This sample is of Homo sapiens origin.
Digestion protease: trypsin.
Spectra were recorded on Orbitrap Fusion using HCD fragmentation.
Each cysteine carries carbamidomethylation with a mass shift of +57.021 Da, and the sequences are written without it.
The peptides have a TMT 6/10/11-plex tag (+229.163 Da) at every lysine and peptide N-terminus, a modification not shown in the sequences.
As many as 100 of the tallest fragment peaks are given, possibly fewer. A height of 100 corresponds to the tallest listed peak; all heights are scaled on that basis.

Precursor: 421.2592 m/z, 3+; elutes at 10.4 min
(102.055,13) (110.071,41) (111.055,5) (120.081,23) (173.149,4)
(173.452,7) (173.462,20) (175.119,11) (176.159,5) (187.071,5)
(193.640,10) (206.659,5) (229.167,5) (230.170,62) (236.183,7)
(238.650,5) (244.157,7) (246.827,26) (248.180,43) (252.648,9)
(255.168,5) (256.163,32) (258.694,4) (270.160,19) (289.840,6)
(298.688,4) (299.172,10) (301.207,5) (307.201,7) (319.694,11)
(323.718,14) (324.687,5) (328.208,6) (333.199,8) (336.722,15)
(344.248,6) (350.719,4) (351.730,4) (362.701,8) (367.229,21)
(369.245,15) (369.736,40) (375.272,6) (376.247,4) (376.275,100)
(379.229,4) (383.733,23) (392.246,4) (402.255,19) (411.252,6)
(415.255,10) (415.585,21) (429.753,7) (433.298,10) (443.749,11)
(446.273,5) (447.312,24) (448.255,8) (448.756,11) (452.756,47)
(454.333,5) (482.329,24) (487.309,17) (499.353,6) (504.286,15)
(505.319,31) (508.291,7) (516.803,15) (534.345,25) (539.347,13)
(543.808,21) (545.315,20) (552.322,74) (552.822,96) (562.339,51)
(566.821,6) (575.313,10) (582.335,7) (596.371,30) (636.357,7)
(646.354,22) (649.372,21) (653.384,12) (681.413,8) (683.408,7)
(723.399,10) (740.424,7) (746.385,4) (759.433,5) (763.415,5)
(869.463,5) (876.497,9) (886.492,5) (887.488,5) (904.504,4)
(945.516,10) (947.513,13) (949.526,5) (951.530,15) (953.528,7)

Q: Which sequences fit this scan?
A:
- RLNSGEK - 99%

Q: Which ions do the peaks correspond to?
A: y1 376.275, y2 505.319, y3 562.339, y4 649.372, y5 763.415, y6 876.497, b1++ 193.640, b2 499.353, b3++ 307.201, b4++ 350.719, b5++ 379.229, b6 886.492, b6++ 443.749, y2-H2O 487.309, y2-H2O++ 244.157, y3-NH3 545.315, y5-NH3 746.385, b2-NH3 482.329, b3-NH3 596.371, b3-NH3++ 298.688, b4-NH3 683.408, b5-NH3 740.424, b6-NH3 869.463, parent-H2O+++ 415.255, parent-NH3+++ 415.585, Imm-E 102.055, intact tag 230.170, b6 iso1 887.488

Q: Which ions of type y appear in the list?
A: y1, y2, y3, y4, y5 and y6.

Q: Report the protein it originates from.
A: Semenogelin-2 (SEMG2, Q02383), residues 417 to 423.

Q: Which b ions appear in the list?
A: b1, b2, b3, b4, b5 and b6.

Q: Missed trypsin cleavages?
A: Missed cleavages: 1; C-terminal to R1.